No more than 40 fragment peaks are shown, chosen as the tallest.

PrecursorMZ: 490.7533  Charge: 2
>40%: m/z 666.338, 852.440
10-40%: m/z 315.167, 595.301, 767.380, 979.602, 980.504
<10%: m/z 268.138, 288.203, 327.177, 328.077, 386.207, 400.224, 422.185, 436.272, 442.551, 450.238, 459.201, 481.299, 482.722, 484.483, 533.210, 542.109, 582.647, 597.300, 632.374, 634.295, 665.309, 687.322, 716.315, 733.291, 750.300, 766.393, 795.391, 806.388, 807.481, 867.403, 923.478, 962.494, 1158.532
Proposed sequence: GAK(cm)AC(cam)FLR [fair]
Measured neutral mass: 979.492 Da
Identified fragments:
m/z 288.203: y2
m/z 595.301: y4
m/z 666.338: y5
m/z 852.440: y6
m/z 923.478: y7
m/z 315.167: b3
m/z 386.207: b4
m/z 806.388: b7
m/z 980.504: parent

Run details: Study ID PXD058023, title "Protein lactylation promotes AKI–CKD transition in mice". The biological material was derived from Mus musculus. Sample conditions: material: kidney. Digestion was done with trypsin. The peptides were measured on timsTOF Pro. Peaks come from MaxQuant's processed lists, in which most multiply charged fragments are given as 1+.